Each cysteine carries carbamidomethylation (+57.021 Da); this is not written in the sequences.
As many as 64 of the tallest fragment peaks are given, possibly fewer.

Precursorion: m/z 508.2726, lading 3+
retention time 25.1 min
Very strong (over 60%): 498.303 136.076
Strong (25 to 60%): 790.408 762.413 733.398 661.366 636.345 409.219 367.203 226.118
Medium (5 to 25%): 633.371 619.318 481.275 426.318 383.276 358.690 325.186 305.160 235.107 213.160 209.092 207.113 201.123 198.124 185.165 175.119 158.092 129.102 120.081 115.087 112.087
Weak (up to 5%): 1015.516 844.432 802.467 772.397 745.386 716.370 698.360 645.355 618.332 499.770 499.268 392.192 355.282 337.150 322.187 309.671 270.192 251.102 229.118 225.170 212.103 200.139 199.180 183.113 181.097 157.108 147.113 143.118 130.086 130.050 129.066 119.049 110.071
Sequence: RLLDYEPQVSFR
Confidence in the match: very high
Error: +1.3 ppm; Intensity explained: 83%; Bond coverage: 10 of 11; From protein: Nucleotide sugar epimerase (DNK57_01655, A0A842YP86); Position in protein: 296-307; Organism: Methanothermobacter thermautotrophicus; Order not fixed by the main ion series: R1-L2
Annotation: 112.087 R-17 immonium; 120.081 F immonium; 136.076 Y immonium; 157.108 y1-18; 158.092 y1-17; 175.119 y1; 198.124 internal PQ-28; 201.123 internal LD-28; 207.113 internal SF-28; 226.118 internal PQ; 229.118 internal LD; 235.107 internal SF; 270.192 b2; 305.160 y2-17; 309.671 y5-18(2+); 322.187 y2; 325.186 internal PQV; 355.282 a3; 358.690 y6-17(2+); 367.203 y6(2+); 383.276 b3; 392.192 y3-17; 409.219 y3; 481.275 b4-17; 498.303 b4; 618.332 y5-18; 619.318 y5-17; 633.371 a5; 636.345 y5; 661.366 b5; 716.370 y6-17; 733.398 y6; 762.413 a6; 772.397 b6-18; 790.408 b6; 844.432 y7-18; 1015.516 b8

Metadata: Sample details: organism: SEM1b microbial consortium (Ruminiclostridium thermocellum, Coprothermobacter proteolyticus, Methanothermobacter thermautotrophicus and others); material: cells from culture; medium: spruce cellulose medium; time: 13 h. Cleavage enzyme: trypsin. MS2 spectra: HCD, acquired on Q Exactive.